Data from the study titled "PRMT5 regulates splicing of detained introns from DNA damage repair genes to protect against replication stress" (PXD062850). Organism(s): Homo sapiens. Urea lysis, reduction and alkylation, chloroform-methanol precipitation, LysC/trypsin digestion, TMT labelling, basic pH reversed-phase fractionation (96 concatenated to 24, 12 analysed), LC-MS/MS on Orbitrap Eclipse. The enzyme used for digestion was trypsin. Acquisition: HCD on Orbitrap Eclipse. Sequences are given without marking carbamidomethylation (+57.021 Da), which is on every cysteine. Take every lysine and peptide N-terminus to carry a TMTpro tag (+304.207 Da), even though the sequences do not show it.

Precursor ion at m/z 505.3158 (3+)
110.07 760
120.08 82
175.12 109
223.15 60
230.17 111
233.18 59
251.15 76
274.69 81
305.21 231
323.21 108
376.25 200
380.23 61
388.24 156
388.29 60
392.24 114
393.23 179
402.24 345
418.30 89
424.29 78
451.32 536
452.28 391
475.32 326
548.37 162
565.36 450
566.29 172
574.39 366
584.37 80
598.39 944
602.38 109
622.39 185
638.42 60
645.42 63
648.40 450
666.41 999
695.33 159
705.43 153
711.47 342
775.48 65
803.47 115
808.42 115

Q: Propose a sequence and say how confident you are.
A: FITHLFK
Conf.: high
Runners-up: none in contention

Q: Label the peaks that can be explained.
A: 451.32 -> y1; 598.39 -> y2; 711.47 -> y3; 452.28 -> b1; 565.36 -> b2; 666.41 -> b3; 803.47 -> b4; 402.24 -> b4^2+; 648.40 -> b3-H2O; 393.23 -> b4-H2O^2+; 424.29 -> a1; 638.42 -> a3; 775.48 -> a4; 223.15 -> internal-HL-CO; 251.15 -> internal-HL; 110.07 -> H immonium; 120.08 -> F immonium; 305.21 -> tag ion

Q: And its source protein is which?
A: Vacuolar protein sorting-associated protein 53 homolog (VPS53, Q5VIR6), residues 678 to 684.

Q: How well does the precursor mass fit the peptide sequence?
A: We calculate m/z 505.3177, so the error is -3.8 ppm.

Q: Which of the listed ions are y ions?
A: y1, y2 and y3.